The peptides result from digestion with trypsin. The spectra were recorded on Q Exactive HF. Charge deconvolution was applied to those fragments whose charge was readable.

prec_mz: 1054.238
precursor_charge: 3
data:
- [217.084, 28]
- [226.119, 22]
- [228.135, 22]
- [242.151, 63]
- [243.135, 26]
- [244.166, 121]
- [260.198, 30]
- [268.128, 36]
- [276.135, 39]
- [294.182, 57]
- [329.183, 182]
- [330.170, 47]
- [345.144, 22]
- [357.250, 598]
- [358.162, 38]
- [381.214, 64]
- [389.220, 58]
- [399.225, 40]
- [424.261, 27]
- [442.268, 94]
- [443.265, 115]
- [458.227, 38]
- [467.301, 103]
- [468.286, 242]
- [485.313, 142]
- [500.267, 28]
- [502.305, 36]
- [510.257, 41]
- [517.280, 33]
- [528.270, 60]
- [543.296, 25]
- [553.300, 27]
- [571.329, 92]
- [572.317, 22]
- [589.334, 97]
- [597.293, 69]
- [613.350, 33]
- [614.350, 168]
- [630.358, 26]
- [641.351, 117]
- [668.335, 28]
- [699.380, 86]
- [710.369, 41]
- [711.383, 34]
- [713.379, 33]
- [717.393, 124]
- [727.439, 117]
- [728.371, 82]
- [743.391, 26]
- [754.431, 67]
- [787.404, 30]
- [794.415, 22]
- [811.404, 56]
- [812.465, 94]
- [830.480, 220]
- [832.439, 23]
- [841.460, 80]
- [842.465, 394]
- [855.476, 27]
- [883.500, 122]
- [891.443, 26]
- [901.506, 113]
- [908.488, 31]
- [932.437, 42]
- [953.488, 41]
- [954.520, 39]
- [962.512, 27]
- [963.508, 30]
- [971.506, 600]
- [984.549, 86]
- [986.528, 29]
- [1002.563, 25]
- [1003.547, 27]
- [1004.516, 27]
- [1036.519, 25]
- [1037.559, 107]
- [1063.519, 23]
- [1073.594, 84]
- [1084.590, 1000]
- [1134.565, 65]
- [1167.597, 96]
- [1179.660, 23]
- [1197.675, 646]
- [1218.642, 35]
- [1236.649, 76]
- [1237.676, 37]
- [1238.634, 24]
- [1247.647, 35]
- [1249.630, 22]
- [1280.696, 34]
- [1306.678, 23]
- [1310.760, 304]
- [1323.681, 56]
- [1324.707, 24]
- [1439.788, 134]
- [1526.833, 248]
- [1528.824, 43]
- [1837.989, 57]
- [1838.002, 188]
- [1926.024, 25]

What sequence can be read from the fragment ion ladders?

The precursor has m/z 1054.238 and charge 3+, which gives a neutral mass of 3159.692 Da.

y series, C-terminal end first, starting from the mass of water plus a proton (19.018):
y2 260.198: +241.180 = a gap that fits K + L/I (order open)
y3 357.250: +97.052 = P
y4 485.313: +128.063 = Q
y5 614.350: +129.037 = E
y6 727.439: +113.089 = L/I
y7 842.465: +115.026 = D
y8 971.506: +129.041 = E
y9 1084.590: +113.084 = L/I
y10 1197.675: +113.085 = L/I
y11 1310.760: +113.085 = L/I
y12 1439.788: +129.028 = E
y13 1526.833: +87.045 = S
y(n) 1838.002: +311.169 = a gap of unknown composition
Step from the last y ion to MH+: 1322.70 = a gap of unknown composition

b series, read from the N-terminus, starting from a proton (1.007):
b(n) 329.183: +328.176 = a gap of unknown composition
b(n) 442.268: +113.085 = L/I
b(n) 589.334: +147.066 = F
b(n) 717.393: +128.059 = Q
b(n) 830.480: +113.087 = L/I
b(n) 901.506: +71.026 = A
b(n) 1002.563: +101.057 = T
b(n) 1073.594: +71.031 = A

The complement of y 1838.002 lies 250.11 from b 1073.594: a gap that fits S + Y (order open)

Putting the steps together: [328.176 Da]LFQLATA[250.11 Da][311.169 Da]SELLLEDLEQP[241.180 Da]. This is not a full sequence. L stands for leucine or isoleucine, which have the same mass.

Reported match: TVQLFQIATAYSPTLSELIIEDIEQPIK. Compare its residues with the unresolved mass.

328.176 Da is TVQ, whose residues add up to 328.175.
250.11 Da is YS, whose residues add up to 250.095.
311.169 Da is PTL, whose residues add up to 311.185.
241.180 Da is IK, whose residues add up to 241.179.
Its calculated mass is 3159.695 Da, and the precursor gives 3159.692.

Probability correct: 99%
Explained peaks:
ion	m/z
SE internal	217.084
QP internal	226.119
VQ internal	228.135
QL internal	242.151
EL internal	243.135
y2	260.198
FQ internal	276.135
b3	329.183
y3	357.250
IED internal	358.162
QLF internal	389.220
SPTL internal	399.225
b4-H2O	424.261
b4	442.268
y4-H2O	467.301
y4-NH3	468.286
y4	485.313
LFQI internal	502.305
QLFQ internal	517.280
PTLSE internal	528.270
b5-H2O	571.329
b5	589.334
y5	614.350
PTLSEL internal	641.351
b6-H2O	699.380
b6	717.393
y6	727.439
b7-H2O	812.465
b7	830.480
y7	842.465
b8-H2O	883.500
b8	901.506
y8-H2O	953.488
y17-NH3^2	954.520
y8	971.506
b9-H2O	984.549
b9	1002.563
b10	1073.594
y9	1084.590
y10-H2O	1179.660
y10	1197.675
b11-H2O	1218.642
b12-NH3	1306.678
y11	1310.760
y12	1439.788
y13	1526.833
y16	1838.002